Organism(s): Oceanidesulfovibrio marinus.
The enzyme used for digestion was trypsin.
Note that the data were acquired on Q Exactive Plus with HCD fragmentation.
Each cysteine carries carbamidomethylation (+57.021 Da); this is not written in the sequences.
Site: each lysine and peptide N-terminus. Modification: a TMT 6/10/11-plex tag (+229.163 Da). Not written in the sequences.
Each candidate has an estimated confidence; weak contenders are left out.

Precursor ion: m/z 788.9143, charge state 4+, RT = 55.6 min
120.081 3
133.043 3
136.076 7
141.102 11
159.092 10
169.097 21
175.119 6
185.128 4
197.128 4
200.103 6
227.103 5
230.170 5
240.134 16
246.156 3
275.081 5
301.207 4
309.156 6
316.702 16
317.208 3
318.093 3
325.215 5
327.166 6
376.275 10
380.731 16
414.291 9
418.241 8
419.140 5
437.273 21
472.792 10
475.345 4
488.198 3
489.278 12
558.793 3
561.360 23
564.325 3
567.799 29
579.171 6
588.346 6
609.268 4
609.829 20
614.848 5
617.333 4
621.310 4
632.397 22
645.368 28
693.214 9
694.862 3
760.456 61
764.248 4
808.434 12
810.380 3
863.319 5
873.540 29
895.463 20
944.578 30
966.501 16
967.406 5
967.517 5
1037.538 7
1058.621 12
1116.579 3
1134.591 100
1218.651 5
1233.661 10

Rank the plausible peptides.
ALFAQLANCTSDDVAIVPAASYGVATAAR
Match probability: 0.99

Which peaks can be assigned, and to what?
120.081 -> immonium F; 133.043 -> immonium C(cam); 136.076 -> immonium Y; 141.102 -> internal-PA-CO; 169.097 -> internal-PA; 175.119 -> y1+; 185.128 -> internal-LA; 197.128 -> internal-VP; 200.103 -> internal-AQ; 230.170 -> whole tag; 240.134 -> internal-PAA; 246.156 -> y2+; 275.081 -> internal-NC; 301.207 -> b1+; 318.093 -> internal-SDD; 327.166 -> internal-PAAS; 414.291 -> b2+; 418.241 -> y4+; 419.140 -> internal-TSDD; 489.278 -> y5+; 558.793 -> y12-H2O++; 561.360 -> b3+; 567.799 -> y12++; 588.346 -> y6+; 617.333 -> y13++; 632.397 -> b4+; 645.368 -> y7+; 760.456 -> b5+; 808.434 -> y8+; 873.540 -> b6+; 895.463 -> y9+; 944.578 -> b7+; 966.501 -> y10+; 1037.538 -> y11+; 1058.621 -> b8+; 1116.579 -> y12-H2O+; 1134.591 -> y12+; 1218.651 -> b9+; 1233.661 -> y13+

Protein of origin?
Aminotransferase class V-fold PLP-dependent enzyme (E8L03_05580, A0ABX6NCW0), residues 61 to 89.